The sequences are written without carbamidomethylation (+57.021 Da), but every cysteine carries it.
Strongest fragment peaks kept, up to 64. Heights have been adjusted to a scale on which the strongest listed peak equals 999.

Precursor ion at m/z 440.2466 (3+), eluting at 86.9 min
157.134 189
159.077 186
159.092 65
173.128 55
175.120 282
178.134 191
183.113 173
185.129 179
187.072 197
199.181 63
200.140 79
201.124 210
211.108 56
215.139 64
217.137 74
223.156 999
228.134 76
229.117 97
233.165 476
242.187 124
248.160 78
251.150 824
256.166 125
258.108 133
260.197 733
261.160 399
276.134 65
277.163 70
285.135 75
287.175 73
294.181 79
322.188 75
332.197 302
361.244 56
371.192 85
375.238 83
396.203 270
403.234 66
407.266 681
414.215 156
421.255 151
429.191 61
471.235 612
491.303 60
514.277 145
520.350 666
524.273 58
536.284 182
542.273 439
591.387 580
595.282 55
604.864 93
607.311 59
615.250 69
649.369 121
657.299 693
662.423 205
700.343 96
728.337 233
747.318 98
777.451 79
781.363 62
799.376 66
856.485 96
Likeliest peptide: HIYGADAALFLK
How sure: confident, 99%
Could also be: nothing close
Modified residues: none; Molecular formula: C63H95N15O16; Calculated monoisotopic mass: 1317.7081 Da; Share of listed intensity explained: 76%; Cleavages seen: 9 of 11; Order not shown by the fragments: H1-I2, L11-K12
Marked peaks: 157.134 (int. AL-CO), 159.077 (int. AD-CO), 185.129 (int. AL), 187.072 (int. AD), 223.156 (a2), 233.165 (int. LF-CO), 242.187 (y2-H2O), 251.150 (b2), 256.166 (int. AAL), 258.108 (int. ADA), 260.197 (y2), 261.160 (int. LF), 332.197 (int. ALF), 371.192 (int. DAAL), 396.203 (b3-H2O), 403.234 (int. AALF), 407.266 (y3), 414.215 (b3), 471.235 (b4), 514.277 (a5), 520.350 (y4), 542.273 (b5), 591.387 (y5), 657.299 (b6), 662.423 (y6), 700.343 (a7), 728.337 (b7), 777.451 (y7), 781.363 (b8-H2O), 799.376 (b8)

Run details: The sample was digested using trypsin. Acquisition instrument: Q Exactive.